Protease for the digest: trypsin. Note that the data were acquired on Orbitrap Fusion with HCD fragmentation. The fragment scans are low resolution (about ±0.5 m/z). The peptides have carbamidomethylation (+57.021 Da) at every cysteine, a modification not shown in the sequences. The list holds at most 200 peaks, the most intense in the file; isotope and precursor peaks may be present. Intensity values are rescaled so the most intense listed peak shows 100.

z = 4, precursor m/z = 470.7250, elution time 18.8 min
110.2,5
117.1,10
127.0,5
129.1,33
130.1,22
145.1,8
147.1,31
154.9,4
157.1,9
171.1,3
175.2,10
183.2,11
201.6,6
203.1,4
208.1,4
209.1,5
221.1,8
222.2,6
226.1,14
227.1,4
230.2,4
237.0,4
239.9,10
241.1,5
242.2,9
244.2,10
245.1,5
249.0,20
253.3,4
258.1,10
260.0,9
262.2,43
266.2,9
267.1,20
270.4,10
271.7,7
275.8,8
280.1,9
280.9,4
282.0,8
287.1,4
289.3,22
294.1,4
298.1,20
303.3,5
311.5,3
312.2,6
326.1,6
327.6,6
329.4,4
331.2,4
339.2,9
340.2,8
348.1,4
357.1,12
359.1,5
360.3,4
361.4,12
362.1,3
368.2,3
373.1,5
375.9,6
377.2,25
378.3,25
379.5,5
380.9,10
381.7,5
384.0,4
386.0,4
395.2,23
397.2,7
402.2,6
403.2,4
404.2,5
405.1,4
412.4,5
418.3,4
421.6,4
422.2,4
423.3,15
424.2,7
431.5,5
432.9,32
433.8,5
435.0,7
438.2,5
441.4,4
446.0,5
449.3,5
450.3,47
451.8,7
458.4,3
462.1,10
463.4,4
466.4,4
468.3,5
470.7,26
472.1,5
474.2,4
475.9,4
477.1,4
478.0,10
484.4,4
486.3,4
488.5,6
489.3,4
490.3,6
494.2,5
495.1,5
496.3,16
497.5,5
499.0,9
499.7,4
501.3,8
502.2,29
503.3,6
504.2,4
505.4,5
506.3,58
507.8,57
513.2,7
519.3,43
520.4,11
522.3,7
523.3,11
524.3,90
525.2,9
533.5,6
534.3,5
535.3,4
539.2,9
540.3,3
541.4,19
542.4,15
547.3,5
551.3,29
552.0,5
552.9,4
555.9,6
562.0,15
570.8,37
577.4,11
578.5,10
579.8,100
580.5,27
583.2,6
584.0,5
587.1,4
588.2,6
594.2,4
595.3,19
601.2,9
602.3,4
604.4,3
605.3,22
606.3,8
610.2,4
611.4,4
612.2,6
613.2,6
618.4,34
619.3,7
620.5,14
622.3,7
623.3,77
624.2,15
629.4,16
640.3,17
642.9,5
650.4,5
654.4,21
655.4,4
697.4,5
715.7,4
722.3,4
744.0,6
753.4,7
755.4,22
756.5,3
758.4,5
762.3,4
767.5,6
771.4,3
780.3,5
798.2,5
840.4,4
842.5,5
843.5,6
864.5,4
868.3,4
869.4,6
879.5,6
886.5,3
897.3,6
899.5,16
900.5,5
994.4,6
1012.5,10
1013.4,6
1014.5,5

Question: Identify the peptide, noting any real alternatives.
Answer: EHQEVVGSDGSHVGTVDK
How sure: 99%

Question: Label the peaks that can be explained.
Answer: 129.1 (y1-H2O) | 147.1 (y1) | 244.2 (y2-H2O) | 262.2 (y2) | 267.1 (b2) | 361.4 (y3) | 377.2 (b3-H2O) | 395.2 (b3) | 450.3 (y9++) | 462.1 (y4) | 502.2 (y5-NH3) | 503.3 (y5-NH3 isotope) | 506.3 (b4-H2O) | 507.8 (y10++) | 519.3 (y5) | 520.4 (y5 isotope) | 524.3 (b4) | 525.2 (b4 isotope) | 551.3 (y11++) | 579.8 (y12++) | 595.3 (a5) | 605.3 (b5-H2O) | 618.4 (y6) | 619.3 (y6 isotope) | 623.3 (b5) | 624.2 (b5 isotope) | 629.4 (y13++) | 755.4 (y7) | 756.5 (y7 isotope) | 842.5 (y8) | 899.5 (y9) | 900.5 (y9 isotope)

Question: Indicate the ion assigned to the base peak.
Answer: m/z 579.8: y12++, the last 12 residues (GSDGSHVGTVDK), charge 2+.

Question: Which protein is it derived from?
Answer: DUF2171 domain-containing protein (N4G62_07690, A0ABU5LPN5, Sphingomonas sanguinis), residues 283 to 300 (not unique: other genes encoding it, 4).

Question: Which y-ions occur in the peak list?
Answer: y1, y2, y3, y4, y5, y6, y7, y8, y9, y10, y11, y12 and y13.

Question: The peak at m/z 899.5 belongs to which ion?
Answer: Assignment for m/z 899.5: y9, i.e. the last 9 residues (GSHVGTVDK), charge 1+.